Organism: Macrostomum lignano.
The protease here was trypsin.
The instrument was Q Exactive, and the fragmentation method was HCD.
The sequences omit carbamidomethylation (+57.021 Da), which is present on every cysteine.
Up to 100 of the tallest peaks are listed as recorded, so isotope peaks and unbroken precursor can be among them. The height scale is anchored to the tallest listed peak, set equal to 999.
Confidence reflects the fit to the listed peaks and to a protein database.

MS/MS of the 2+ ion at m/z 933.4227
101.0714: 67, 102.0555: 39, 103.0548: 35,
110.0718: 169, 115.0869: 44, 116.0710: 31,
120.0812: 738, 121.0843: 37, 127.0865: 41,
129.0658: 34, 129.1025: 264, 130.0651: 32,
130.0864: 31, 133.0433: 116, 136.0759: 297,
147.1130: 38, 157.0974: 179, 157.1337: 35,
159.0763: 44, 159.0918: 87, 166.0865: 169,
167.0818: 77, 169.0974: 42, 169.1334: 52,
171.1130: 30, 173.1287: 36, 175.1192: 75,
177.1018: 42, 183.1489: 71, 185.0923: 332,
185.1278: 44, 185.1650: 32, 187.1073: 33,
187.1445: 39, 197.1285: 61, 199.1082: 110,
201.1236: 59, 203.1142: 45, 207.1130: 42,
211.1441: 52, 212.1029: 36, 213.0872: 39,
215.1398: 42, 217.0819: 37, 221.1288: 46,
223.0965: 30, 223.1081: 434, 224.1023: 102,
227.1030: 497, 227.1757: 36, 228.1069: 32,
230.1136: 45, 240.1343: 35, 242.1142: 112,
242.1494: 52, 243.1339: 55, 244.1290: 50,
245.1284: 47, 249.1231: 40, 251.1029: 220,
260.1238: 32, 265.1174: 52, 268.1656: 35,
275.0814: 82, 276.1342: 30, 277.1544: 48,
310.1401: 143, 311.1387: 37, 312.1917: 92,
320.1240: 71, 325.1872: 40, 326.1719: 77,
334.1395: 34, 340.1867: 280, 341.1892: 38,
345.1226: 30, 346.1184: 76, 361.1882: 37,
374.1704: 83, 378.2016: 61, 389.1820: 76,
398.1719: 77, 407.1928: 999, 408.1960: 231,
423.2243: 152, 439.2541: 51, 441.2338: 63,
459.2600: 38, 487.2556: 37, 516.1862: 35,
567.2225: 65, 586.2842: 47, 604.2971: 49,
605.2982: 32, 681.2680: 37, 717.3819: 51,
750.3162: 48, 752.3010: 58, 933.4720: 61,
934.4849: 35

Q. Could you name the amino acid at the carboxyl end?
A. That is phenylalanine (F).

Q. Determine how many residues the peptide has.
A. Residues: 17.

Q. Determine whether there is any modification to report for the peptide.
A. No modification to report.

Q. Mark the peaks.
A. 166.0865 (y1), 223.1081 (y2), 310.1401 (y3), 407.1928 (y4), 567.2225 (y5), 681.2680 (y7), 752.3010 (y8), 251.1029 (b2), 398.1719 (b3), 389.1820 (y4-H2O), 224.1023 (PSG-H2O internal), 242.1142 (PSG internal), 242.1494 (LAG internal), 275.0814 (GGC internal), 340.1867 (PEI internal), 345.1226 (CPS internal), 346.1184 (AGGC internal), 374.1704 (FPE internal), 378.2016 (ITY internal), 441.2338 (PEIT internal), 487.2556 (FPEI internal), 604.2971 (PEITY internal), 717.3819 (PEITYL internal), 102.0555 (immonium E), 120.0812 (immonium F), 133.0433 (immonium C(cam)), 136.0759 (immonium Y), 121.0843 (immonium F isotope), 341.1892 (PEI internal isotope), 408.1960 (y4 isotope), 605.2982 (PEITY internal isotope)

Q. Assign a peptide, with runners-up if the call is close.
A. SYFPEITYLAGGCPSGF
Chance of being right: 0.99

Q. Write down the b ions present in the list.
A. b2 and b3.

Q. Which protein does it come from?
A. Gelsolin (A0A1I8GIF7), residues 137 to 153 (shared; other genes: 9).

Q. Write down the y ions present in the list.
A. y1, y2, y3, y4, y5, y7 and y8.